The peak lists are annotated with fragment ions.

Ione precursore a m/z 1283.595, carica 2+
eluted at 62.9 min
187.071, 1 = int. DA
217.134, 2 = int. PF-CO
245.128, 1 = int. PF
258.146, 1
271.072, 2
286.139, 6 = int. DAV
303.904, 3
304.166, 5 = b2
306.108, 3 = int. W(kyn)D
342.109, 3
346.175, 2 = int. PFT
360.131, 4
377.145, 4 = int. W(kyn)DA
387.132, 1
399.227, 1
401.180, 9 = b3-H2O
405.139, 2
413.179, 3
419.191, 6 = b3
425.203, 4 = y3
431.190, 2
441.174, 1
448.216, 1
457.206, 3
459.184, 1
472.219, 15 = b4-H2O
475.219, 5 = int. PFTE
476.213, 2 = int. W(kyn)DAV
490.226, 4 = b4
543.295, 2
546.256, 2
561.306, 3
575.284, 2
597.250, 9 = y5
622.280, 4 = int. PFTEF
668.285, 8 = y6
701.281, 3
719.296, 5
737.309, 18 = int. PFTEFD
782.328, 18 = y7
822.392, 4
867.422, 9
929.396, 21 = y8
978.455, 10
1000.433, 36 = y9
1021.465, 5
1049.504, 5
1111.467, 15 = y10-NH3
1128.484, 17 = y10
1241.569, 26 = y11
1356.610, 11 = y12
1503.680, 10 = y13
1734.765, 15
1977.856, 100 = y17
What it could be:
1) LW(kyn)DAVPFTEFDLQAFNAGDYDK - very likely
Mods: oxidation to kynurenine on W2 | Matched intensity: 80% | Cleavages seen: 14 of 21 | Protein match: Alpha-1,4 glucan phosphorylase (PPAR00522_LOCUS10682, A0A7S0V133) | Residues the ladder does not order: L1-W2, P6-E9, G18-D19, Y20-K22

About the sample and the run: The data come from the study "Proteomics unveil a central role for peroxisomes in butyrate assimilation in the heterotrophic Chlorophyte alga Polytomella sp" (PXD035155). Organism(s): Polytomella sp. SAG 198.80. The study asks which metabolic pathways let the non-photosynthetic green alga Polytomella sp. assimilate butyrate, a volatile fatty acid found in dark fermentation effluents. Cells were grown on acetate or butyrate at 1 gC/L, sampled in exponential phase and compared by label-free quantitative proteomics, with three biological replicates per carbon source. The sample: strain: SAG 198.80; material: cells; medium: HAP medium with acetate (1 gC/L); time: exponential growth phase. For digestion, trypsin was used. Which instrument? Q Exactive HF.